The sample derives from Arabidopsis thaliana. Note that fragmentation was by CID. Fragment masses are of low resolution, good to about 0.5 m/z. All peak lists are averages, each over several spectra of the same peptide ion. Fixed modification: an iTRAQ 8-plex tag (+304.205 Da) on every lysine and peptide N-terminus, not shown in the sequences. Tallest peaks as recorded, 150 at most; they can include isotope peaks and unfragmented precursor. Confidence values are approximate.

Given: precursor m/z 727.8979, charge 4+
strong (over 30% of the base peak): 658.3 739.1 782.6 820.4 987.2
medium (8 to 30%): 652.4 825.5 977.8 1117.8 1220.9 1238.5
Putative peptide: IITHPNFN[Deamidated]GNTLDNDIM[Oxidation]LIK, possible, 40%; alternatively IITHPNFNGNTLDN[Deamidated]DIM[Oxidation]LIK, unlikely, 5%; alternatively IITHPNFNGN[Deamidated]TLDNDIM[Oxidation]LIK, unlikely, 5%; alternatively IITHPN[Deamidated]FNGNTLDNDIM[Oxidation]LIK, unlikely, 5%
Identified fragments, taking the likeliest candidate:
977.8	b15-H2O++ or b15-NH3++
1220.9	b19-H2O++